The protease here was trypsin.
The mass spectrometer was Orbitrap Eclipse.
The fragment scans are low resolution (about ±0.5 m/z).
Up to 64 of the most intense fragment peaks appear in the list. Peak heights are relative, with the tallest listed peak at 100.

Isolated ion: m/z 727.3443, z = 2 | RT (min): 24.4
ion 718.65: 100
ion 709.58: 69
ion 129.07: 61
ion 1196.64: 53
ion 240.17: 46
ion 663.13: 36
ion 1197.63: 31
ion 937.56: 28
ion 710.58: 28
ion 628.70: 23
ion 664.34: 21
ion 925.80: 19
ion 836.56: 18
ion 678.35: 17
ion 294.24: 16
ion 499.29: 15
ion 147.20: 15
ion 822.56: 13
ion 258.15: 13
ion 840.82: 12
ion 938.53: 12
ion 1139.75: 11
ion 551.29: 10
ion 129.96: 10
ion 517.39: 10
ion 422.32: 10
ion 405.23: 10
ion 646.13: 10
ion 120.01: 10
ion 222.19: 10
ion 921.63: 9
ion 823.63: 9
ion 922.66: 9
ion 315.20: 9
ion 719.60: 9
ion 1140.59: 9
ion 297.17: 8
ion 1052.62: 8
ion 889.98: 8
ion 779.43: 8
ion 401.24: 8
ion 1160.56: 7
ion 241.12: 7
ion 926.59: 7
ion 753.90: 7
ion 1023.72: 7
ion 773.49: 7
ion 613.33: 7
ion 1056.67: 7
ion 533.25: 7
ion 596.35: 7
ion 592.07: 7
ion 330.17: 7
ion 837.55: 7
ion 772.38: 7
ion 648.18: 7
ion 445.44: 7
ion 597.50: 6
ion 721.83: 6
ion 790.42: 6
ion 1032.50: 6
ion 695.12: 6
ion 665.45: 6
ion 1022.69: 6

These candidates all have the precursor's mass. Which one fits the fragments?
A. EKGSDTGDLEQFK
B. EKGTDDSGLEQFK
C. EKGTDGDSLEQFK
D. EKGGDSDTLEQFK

Option: A; peptide: EKGSDTGDLEQFK. Matches among the b and y ions: 18 for A, 15 for B, 13 for C and 13 for D.

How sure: 0.99
Peak labels: 718.65 parent-H2O++, 129.07 y1-H2O+, 1196.64 y11+, 240.17 b2-H2O+, 663.13 y12++, 1197.63 y11+ M+1, 937.56 y8+, 836.56 y7+, 294.24 y2+, 499.29 b5-H2O+, 147.20 y1+, 258.15 b2+, 938.53 y8+ M+1, 1139.75 y10+, 551.29 y4+, 517.39 b5+, 422.32 y3+, 405.23 y3-NH3+, 120.01 immonium F, 315.20 b3+, 1140.59 y10+ M+1, 297.17 b3-H2O+, 1052.62 y9+, 779.43 y6+, 1160.56 b11+, 773.49 b8-NH3+, 533.25 y4-H2O+, 837.55 y7+ M+1, 772.38 b8-H2O+, 790.42 b8+, 1032.50 b10+